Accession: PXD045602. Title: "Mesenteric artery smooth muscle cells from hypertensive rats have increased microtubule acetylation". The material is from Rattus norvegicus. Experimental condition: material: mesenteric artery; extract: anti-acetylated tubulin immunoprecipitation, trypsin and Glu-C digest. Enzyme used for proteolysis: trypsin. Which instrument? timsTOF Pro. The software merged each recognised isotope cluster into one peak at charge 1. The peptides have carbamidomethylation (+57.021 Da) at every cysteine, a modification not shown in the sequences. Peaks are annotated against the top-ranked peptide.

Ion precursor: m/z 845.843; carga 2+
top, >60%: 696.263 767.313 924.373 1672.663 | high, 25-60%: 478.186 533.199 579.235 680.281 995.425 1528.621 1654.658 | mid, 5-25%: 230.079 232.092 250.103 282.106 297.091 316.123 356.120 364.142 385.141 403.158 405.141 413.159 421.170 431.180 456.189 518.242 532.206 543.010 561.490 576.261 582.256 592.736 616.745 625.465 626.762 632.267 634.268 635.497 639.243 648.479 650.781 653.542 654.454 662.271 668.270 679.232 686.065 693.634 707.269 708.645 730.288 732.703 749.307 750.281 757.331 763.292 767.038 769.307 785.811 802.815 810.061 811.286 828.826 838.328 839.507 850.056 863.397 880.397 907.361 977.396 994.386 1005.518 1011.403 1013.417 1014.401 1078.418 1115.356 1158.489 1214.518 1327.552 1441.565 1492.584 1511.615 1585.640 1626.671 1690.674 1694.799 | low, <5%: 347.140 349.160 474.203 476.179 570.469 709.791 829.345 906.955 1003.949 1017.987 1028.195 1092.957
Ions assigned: 250.103 y3; 364.142 y4; 421.170 y5; 478.186 y6; 579.235 y7; 680.281 y8; 767.313 y9; 880.397 y10; 995.425 y11; 1158.489 y12; 405.141 b4; 533.199 b5; 696.263 b6; 811.286 b7; 924.373 b8; 1011.403 b9; 1327.552 b13; 1441.565 b14; 1528.621 b15; 1585.640 b16; 232.092 y3-H2O; 403.158 y5-H2O; 662.271 y8-H2O; 749.307 y9-H2O; 750.281 y9-NH3; 632.267 b6-CH4SO; 679.232 b6-NH3; 994.386 b9-NH3; 668.270 a6; 1690.674 p; 316.123 GGNS internal; 476.179 EAM[+15.9949]Q internal
Plausible peptides:
* GEAM[+15.9949]QYDLSTTGGNSGS - 99%
Modified residues: oxidation on M4
Chemical formula: C66H103N19O31S
Theoretical neutral mass: 1689.6788 Da
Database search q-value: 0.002
Protein's organism: Staphylococcus aureus
Precursor neutral mass: 1689.671 Da